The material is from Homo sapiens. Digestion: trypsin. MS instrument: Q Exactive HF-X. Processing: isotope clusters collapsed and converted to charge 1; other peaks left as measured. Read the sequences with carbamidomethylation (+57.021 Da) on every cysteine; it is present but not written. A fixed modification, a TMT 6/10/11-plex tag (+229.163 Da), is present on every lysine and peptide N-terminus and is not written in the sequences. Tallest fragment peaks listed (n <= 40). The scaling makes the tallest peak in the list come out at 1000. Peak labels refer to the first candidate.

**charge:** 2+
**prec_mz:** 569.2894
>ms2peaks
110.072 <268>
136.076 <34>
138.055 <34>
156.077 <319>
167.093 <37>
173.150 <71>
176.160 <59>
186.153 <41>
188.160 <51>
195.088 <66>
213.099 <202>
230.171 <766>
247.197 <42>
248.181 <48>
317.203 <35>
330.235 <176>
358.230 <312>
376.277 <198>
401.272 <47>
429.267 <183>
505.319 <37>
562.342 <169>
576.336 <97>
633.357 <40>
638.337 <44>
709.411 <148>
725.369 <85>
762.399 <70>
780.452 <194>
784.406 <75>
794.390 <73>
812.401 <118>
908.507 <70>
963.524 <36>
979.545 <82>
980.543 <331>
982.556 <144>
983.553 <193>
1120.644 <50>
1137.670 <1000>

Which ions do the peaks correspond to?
[(156.077, "y1 +H"), (213.099, "y2 +G"), (317.203, "b1 +S"), (638.337, "b4 +FSS"), (725.369, "b5 +S"), (812.401, "b6 +S"), (195.088, "y2-H2O"), (794.390, "b6-H2O"), (784.406, "a6"), (110.072, "imm(H)"), (230.171, "whole tag")]

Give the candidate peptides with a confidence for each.
SFSSSSIGH
Conf.: confident, 99%
Other contenders: nothing close

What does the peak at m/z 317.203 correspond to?
What appears at m/z 317.203 is b1, namely the first residue (S), charge 1+.